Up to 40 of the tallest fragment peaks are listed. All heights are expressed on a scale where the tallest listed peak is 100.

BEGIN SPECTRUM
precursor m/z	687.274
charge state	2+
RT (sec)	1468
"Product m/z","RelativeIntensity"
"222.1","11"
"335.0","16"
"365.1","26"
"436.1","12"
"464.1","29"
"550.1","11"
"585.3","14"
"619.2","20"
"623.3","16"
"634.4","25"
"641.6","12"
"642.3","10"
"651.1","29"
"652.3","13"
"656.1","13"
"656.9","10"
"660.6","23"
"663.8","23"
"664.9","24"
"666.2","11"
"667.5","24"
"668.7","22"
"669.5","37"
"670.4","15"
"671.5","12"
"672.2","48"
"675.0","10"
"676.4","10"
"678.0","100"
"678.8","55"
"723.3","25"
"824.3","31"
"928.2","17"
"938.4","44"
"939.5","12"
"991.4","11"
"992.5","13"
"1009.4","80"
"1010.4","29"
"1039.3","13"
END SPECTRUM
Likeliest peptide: [+57.0215]-FC[+57.0215]ANTC[+57.0215]VEC[+57.0215]R
Probability correct: 0.85
PTMs: carbamidomethylation on the N-terminus, carbamidomethylation on C2, carbamidomethylation on C6 and carbamidomethylation on C9
Elemental formula: C53H84N18O19S3
Calculated monoisotopic mass: 1372.5322 Da
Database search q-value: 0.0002
Precursor neutral mass: 1372.533 Da
Peak assignments: 335.0 y2 | 365.1 b2 | 436.1 b3 | 464.1 y3 | 550.1 b4 | 585.3 y9 2+ | 651.1 b5 | 678.0 parent-H2O 2+ | 723.3 y5 | 824.3 y6 | 938.4 y7 | 939.5 y7 M+1 | 1009.4 y8 | 1010.4 y8 M+1 | 1039.3 b8

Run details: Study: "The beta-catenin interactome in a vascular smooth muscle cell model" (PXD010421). Organism: Rattus norvegicus. Sample conditions: strain: A10 (ATCC CRL-1476); material: aortic vascular smooth muscle cells; medium: high glucose DMEM with 10% fetal bovine serum; treatment: rabbit serum control pull-down; extract: immunoprecipitate eluate. The sample was digested using trypsin. Instrument = LTQ Orbitrap Elite; fragmentation = CID. The fragment scans are low resolution (about ±0.5 m/z).